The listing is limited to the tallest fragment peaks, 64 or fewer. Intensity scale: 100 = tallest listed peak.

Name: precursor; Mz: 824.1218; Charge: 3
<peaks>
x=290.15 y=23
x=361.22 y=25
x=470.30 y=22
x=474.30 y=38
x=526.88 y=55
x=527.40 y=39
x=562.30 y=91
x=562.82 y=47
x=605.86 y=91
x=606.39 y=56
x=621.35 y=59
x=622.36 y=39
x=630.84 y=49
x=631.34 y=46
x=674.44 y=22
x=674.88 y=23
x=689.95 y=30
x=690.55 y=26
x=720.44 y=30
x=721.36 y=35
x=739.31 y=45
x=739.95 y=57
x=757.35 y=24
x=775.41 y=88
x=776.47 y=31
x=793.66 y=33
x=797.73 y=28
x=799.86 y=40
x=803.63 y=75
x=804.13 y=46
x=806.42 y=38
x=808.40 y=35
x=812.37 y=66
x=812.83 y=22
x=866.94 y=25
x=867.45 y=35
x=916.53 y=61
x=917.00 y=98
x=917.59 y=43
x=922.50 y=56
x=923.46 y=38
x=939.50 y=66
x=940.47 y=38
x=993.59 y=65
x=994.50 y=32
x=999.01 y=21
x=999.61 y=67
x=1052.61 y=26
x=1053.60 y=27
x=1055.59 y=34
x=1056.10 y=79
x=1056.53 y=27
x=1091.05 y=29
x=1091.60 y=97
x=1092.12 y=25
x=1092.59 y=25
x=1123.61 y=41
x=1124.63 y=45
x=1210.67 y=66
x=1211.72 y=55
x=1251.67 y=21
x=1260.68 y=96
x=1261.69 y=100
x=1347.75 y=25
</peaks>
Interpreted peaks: 290.15 is y2 +DR | 361.22 is y3 +A | 474.30 is y4 +L | 621.35 is y5 +F | 720.44 is y6 +V | 922.50 is y8 +TT | 993.59 is y9 +A | 1260.68 is y12 +PAV | 630.84 is y12++ | 1347.75 is y13 +S | 674.44 is y13++ | 939.50 is b6 | 470.30 is b6++ | 1052.61 is b7 +L | 1123.61 is b8 +A | 1210.67 is b9 +S | 689.95 is b11++ +PA | 739.31 is b12++ +V | 775.41 is b13++ +A | 999.01 is b17++ | 1055.59 is b18++ +L | 1091.60 is b19++ +A | 757.35 is y15-H2O++ | 866.94 is b15-H2O++ | 916.53 is b16-H2O++ | 923.46 is y8 M+1 | 940.47 is b6 M+1 | 994.50 is y9 M+1 | 1211.72 is b9 M+1
Plausible peptides:
- (tmtpro)-LAETGYLASPAVATTVFLADR (99%)
Chemical formula: C106[13C]7H181N25[15N]2O34; Calculated monoisotopic mass: 2469.3440 Da; Precursor error: -0.2 ppm; Explained intensity: 44%; Bond coverage: 12 of 20; Order not shown by the fragments: L1-Y6, P10-A11, D20-R21

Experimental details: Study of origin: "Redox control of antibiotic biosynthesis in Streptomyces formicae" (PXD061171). The sample was taken from Streptomyces formicae. Recorded for this sample: material: whole-cell biomass; medium: SFM agar; time: 5 days growth. The peptides come from proteins digested with trypsin. Measured on Orbitrap Eclipse (CID). Fragment m/z values are accurate only to about 0.5.